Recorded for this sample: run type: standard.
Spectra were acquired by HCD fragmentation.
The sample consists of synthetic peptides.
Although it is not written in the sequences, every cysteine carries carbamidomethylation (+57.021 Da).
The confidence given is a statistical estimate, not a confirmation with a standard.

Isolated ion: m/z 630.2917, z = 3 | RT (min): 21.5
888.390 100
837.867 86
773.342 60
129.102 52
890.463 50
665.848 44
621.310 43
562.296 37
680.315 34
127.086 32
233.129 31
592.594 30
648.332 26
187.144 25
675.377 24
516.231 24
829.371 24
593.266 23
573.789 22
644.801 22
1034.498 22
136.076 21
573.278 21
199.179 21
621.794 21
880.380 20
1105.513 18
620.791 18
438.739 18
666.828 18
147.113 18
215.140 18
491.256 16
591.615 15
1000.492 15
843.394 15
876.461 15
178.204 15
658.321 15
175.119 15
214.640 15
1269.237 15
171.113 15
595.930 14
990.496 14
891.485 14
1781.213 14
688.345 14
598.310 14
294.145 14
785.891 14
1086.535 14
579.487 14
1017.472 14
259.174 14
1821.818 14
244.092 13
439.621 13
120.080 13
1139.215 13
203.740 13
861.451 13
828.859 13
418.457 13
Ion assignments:
175.12 → y1
214.64 → y3²⁺
876.46 → y7
438.74 → y7²⁺
644.80 → y10²⁺
680.32 → y11²⁺
773.34 → y13²⁺
837.87 → y14²⁺
888.39 → y15²⁺
592.59 → y15³⁺
215.14 → b2
828.86 → y14-H2O²⁺
187.14 → a2
136.08 → imm(Y)
Potential peptides:
  ITEGEAHCDIYGDRPR	very high, 99%
Chemical formula: C78H121N25O28S | Calculated mass: 1887.8534 Da | Precursor error: -0.0 ppm | Share of listed intensity explained: 32% | Cleavages seen: 8 of 15 | Precursor neutral mass: 1887.853 Da